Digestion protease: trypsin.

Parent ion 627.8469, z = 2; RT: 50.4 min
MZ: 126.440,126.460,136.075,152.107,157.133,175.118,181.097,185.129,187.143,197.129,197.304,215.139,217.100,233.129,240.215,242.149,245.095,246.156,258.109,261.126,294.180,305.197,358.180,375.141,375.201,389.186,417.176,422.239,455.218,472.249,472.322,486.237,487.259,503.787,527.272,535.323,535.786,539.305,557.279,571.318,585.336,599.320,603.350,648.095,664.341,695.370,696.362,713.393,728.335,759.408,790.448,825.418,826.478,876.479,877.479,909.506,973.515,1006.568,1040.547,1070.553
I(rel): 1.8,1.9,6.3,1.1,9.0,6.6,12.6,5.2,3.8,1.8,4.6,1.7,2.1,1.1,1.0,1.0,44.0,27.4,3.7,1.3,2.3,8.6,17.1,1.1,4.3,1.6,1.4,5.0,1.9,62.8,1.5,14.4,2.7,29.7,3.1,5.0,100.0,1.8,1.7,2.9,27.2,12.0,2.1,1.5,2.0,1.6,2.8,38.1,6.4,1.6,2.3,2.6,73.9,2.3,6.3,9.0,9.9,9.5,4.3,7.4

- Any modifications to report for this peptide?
  Yes, it is modified: oxidation on M4.

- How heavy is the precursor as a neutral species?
  1253.679 Da, from (m/z − 1.00728) × 2.

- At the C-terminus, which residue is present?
  R (arginine).

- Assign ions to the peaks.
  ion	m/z
y1 +R	175.12
y2 +A	246.16
y3 +E	375.20
y4 +P	472.25
y5 +I	585.34
y6 +Q	713.39
y7 +L	826.48
y8 +M[Oxidation]	973.52
y8^2	487.26
y9^2 +P	535.79
b2 +LA	185.13
y6-17	696.36
y9-64	1006.57
y9-64^2	503.79
y9-17^2	527.27
a2	157.13
internal PM[Oxidation]-28	217.10
internal M[Oxidation]L-28	233.13
internal LQ	242.15
internal PM[Oxidation]	245.10
internal M[Oxidation]L	261.13
internal PM[Oxidation]L	358.18
internal M[Oxidation]LQ	389.19
internal PM[Oxidation]LQ	486.24
internal PM[Oxidation]LQI	599.32

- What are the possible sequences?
  LAPM[Oxidation]LQIPEAR
Chance of being right: 0.99
Lower-ranked matches: -

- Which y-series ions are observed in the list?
  y1, y2, y3, y4, y5, y6, y7, y8 and y9.

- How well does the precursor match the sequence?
  The error is -0.8 ppm, given a calculated m/z of 627.8474.

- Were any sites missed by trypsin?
  No, none.